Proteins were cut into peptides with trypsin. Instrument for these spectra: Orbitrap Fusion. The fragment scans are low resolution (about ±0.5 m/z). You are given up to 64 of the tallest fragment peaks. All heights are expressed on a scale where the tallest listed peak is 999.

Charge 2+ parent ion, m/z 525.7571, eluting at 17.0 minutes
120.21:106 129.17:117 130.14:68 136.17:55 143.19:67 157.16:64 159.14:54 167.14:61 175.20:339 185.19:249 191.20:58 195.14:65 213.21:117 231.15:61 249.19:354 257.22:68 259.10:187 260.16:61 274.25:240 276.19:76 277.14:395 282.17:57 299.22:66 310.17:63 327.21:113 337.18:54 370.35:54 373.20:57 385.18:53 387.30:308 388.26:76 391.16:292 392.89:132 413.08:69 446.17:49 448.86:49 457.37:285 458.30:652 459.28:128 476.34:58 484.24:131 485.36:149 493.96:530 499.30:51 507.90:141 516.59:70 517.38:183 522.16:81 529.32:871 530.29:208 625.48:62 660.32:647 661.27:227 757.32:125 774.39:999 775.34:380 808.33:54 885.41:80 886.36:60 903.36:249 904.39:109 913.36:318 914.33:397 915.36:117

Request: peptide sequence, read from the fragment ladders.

The 2+ precursor ion, m/z 525.7571, has neutral mass 1049.500 Da.

Beginning at water plus a proton (19.018), read the y ions from the C-terminus:
y1 175.20: +156.18 = R
y2 274.25: +99.05 = V
y3 387.30: +113.05 = L/I
y4 458.30: +71.00 = A
y5 529.32: +71.02 = A
y6 660.32: +131.00 = M
y7 774.39: +114.07 = N
y8 903.36: +128.97 = E
Remainder from the last y ion to MH+: 147.15 = a gap consistent with F, or M(+15.99)

b ions, from the N-terminus, starting at a proton (1.007):
b2 277.14: +276.13 = possibly E + F, or E + M(+15.99), or L/I + Y
b3 391.16: +114.02 = N
b4 522.16: +131.00 = M

Partial sequence: {147.15}ENMAALVR. Any L could be I.

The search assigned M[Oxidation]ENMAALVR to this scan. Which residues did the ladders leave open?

- M[Oxidation]: calculated 147.035, observed 147.15
Calculated mass 1049.500 Da; observed 1049.500 Da.

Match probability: 99%
Peak identities:
774.39  y7
529.32  y5
458.30  y4
660.32  y6
277.14  b2
775.34  y7 iso1
249.19  a2
175.20  y1
387.30  y3
391.16  b3
903.36  y8
274.25  y2
661.27  y6 iso1
530.29  y5 iso1
259.10  b2-H2O
459.28  y4 iso1
757.32  y7-NH3
904.39  y8 iso1
522.16  b4
885.41  y8-H2O
388.26  y3 iso1
257.22  y2-NH3
157.16  y1-H2O
373.20  b3-H2O
370.35  y3-NH3